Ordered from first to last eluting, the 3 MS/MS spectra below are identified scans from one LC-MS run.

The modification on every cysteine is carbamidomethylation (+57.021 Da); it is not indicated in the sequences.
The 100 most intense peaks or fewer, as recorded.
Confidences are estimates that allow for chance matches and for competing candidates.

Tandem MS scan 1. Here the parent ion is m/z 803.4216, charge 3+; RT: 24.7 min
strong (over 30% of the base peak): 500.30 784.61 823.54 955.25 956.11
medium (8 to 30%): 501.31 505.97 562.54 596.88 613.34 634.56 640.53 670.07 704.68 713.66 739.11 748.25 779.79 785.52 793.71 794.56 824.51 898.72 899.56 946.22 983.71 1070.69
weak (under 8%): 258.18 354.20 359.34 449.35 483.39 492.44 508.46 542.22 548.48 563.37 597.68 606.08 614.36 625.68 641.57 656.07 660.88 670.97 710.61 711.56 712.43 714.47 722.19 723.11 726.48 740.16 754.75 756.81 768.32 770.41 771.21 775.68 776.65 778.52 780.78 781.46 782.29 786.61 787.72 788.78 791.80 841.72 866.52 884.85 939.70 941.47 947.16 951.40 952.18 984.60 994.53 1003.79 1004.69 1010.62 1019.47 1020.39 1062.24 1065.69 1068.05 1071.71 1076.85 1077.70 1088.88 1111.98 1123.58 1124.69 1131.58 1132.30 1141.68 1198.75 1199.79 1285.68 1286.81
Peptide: SVALHHHDLLSGASCPILPQQK
Est. probability: 0.99
Could also be: -
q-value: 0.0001
Fragment matches:
500.30,y4
613.34,y5
726.48,y6
823.54,y7
983.71,y8
1070.69,y9
1141.68,y10
1198.75,y11
1285.68,y12
508.46,b5
505.97,b9^2+
562.54,b10^2+
670.07,b13^2+
713.66,b14^2+
793.71,b15^2+
898.72,b17^2+
955.25,b18^2+
596.88,b11-H2O^2+
704.68,b14-H2O^2+
784.61,b15-H2O^2+
946.22,b18-H2O^2+
501.31,y4 isotope
614.36,y5 isotope
824.51,y7 isotope
984.60,y8 isotope
1071.71,y9 isotope
1199.79,y11 isotope
1286.81,y12 isotope

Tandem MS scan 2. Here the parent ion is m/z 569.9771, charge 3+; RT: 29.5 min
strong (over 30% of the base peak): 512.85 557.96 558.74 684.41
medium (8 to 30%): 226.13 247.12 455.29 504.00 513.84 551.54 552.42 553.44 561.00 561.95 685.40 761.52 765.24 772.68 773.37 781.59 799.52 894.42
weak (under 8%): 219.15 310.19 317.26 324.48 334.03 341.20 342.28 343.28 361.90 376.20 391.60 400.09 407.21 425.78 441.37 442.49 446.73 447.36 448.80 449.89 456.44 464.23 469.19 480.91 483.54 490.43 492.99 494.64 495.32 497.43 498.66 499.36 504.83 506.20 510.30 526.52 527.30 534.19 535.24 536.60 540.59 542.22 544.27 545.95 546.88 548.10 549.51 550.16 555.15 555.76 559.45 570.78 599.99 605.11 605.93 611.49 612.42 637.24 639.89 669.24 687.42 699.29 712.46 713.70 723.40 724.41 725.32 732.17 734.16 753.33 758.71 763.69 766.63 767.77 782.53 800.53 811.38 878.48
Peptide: RQAITNPQSTFFAVK
Est. probability: 0.99
Could also be: -
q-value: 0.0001
Fragment matches:
317.26,y3
799.52,y7
512.85,y9^2+
684.41,b6
504.00,y9-H2O^2+
561.00,y10-H2O^2+
552.42,b5-H2O
772.68,b14-H2O^2+
455.29,b8^2+ or y8-H2O^2+
781.59,b14^2+ or b7
553.44,b5-H2O isotope
685.40,b6 isotope
800.53,y7 isotope

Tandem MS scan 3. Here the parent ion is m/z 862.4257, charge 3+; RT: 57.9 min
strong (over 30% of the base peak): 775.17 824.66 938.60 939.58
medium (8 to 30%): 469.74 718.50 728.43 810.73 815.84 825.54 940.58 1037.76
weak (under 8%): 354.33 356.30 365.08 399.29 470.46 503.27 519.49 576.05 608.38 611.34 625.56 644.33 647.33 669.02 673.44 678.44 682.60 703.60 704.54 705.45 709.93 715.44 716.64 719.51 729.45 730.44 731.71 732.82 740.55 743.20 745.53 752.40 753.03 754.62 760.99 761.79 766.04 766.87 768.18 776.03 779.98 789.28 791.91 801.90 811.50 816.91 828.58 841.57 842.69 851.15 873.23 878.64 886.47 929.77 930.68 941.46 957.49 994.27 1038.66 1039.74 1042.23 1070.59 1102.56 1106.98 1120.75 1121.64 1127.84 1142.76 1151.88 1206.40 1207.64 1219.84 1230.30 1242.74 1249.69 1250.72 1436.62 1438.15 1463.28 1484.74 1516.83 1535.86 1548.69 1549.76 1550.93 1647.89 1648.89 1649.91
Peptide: AGDEGERLEYEWIVPLPQQAER
Est. probability: 0.99
Could also be: -
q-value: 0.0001
Fragment matches:
728.43,y6
938.60,y8
469.74,y8^2+
1037.76,y9
519.49,y9^2+
957.49,b9
718.50,b12^2+
1548.69,b13
775.17,b13^2+
1647.89,b14
824.66,b14^2+
929.77,b16^2+
766.04,b13-H2O^2+
815.84,b14-H2O^2+ or b14-NH3^2+
729.45,y6 isotope
939.58,y8 isotope
1038.66,y9 isotope
1549.76,b13 isotope
1648.89,b14 isotope

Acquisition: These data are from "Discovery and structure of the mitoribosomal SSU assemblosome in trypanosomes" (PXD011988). The material is from Trypanosoma brucei brucei TREU927. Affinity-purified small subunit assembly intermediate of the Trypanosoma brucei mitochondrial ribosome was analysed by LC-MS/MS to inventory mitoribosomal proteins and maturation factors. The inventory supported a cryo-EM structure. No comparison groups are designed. Sample details: strain: TREU927; material: affinity-purified mitoribosomal small subunit assembly intermediate. The digesting enzyme was trypsin. Mass spectrometer: LTQ Orbitrap Elite. Fragments were measured at unit resolution, so match them within 0.5 m/z.